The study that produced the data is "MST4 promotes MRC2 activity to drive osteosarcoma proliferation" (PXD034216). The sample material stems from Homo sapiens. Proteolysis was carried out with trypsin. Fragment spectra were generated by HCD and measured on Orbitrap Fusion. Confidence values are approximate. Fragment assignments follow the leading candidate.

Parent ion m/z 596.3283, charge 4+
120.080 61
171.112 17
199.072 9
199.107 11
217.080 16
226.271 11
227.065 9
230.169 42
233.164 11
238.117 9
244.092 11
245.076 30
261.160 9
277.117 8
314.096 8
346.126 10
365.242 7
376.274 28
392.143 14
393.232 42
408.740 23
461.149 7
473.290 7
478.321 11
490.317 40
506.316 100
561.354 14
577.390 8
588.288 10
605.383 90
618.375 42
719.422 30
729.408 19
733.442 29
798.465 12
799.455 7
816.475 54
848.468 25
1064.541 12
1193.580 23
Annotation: 506.316 [b2+]; 605.383 [b3+]; 120.080 [imm(F)]; 816.475 [y6+]; 618.375 [y4+]; 230.169 [whole tag]; 393.232 [b1+]; 490.317 [y2+]; 719.422 [y5+]; 245.076 [int DE]; 733.442 [b4+]; 376.274 [y1+]; 848.468 [b5+]; 408.740 [y6++]; 1193.580 [b8+]; 171.112 [int PT-CO]; 217.080 [int DT]; 561.354 [y3+]; 392.143 [int DEF]; 1064.541 [b7+]; 798.465 [y6-H2O+]; 233.164 [int FI-CO]; 244.092 [int QD]; 199.107 [int PT]; 478.321 [a2+]; 227.065 [int DE-H2O]; 199.072 [int DT-H2O]; 261.160 [int FI]; 577.390 [a3+]; 277.117 [int EF]; 473.290 [y2-NH3+]; 461.149 [int DTDE]; 799.455 [y6-NH3+]
Interpretation: [+229.1629]-YLVQDTDEFILPTGANK[+229.1629], 0.99
PTMs: a TMT 6/10/11-plex tag on the N-terminus and a TMT 6/10/11-plex tag on K17 | Molecular formula: C103[13C]8H174N22[15N]2O33 | Error: -1.8 ppm | Cleavages seen: 13 of 16 | Neutral mass: 2381.284 Da | Stretches of unproven order: T6-D7, F9-L11